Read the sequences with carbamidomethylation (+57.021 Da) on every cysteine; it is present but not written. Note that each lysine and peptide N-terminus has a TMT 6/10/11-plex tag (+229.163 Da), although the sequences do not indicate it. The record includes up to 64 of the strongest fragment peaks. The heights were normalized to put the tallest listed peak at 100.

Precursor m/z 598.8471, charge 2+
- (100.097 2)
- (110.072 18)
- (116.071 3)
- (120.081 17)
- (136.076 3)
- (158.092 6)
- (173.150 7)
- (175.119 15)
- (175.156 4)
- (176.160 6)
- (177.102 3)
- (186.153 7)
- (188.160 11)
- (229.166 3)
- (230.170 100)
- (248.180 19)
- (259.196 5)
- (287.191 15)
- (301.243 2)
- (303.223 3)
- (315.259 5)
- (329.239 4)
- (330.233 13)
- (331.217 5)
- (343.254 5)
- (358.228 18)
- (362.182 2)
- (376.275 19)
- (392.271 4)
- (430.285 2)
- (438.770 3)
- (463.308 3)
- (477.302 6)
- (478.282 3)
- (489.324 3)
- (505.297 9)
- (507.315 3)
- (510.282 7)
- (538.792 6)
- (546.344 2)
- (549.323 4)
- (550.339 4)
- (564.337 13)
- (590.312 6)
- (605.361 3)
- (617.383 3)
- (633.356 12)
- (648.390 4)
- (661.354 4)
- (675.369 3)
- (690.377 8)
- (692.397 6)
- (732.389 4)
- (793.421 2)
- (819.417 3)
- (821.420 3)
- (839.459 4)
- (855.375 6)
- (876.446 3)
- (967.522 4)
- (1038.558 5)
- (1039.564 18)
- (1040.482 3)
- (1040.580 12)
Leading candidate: GAFQGMK
P(correct): 0.99
Not ruled out: n/a
Intensity explained: 51%
Backbone bonds with an ion: 6 of 6
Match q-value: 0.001
Protein: Decorin (DCN, P07585)
Protein's organism: Homo sapiens
Measured neutral mass: 1195.680 Da
Order not shown by the fragments: none
Fragment matches: 230.170 -> intact tag; 376.275 -> y1; 358.228 -> b2; 120.081 -> imm F; 287.191 -> b1; 564.337 -> y3; 330.233 -> a2; 633.356 -> b4; 505.297 -> b3; 690.377 -> b5; 692.397 -> y4; 477.302 -> a3; 259.196 -> a1; 839.459 -> y5; 507.315 -> y2; 605.361 -> a4; 821.420 -> b6; 675.369 -> y4-NH3; 793.421 -> a6

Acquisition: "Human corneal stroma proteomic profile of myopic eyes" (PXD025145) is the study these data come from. Species of origin: Homo sapiens. Conditions of this sample: run type: fraction series; material: corneal stroma tissue (surgical lenticule); clinical group: myopia; tmt channels: low myopia (3 pools) and high myopia (3 pools); fraction: fraction 14. The proteins were cleaved with trypsin. Instrument and fragmentation method: Q Exactive, HCD.